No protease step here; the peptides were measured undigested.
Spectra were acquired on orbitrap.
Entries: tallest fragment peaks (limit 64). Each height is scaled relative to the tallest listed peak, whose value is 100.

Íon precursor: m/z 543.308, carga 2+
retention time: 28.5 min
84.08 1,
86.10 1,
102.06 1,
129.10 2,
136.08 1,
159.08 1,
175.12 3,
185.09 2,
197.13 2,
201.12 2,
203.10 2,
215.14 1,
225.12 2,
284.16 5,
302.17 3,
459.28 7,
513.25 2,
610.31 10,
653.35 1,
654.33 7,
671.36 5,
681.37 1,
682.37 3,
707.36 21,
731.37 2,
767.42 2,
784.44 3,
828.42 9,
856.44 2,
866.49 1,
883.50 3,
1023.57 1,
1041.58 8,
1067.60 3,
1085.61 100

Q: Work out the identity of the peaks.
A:
- imm. L/I, 86.10
- y1, 175.12
- b2-H2O, 185.09
- b2, 203.10
- b3-H2O, 284.16
- b3, 302.17
- y3, 459.28
- y5-H2O, 653.35
- y5-NH3, 654.33
- y5, 671.36
- y6-NH3, 767.42
- y6, 784.44
- y7-NH3, 866.49
- y7, 883.50
- precursor, 1085.61

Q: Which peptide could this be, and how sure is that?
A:
  TTVLPDRQR, 0.99

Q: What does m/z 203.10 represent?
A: Assignment for m/z 203.10: b2, i.e. the first 2 residues (TT), charge 1+.

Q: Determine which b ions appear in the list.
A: b2 and b3.

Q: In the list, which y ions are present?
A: y1, y3, y5, y6 and y7.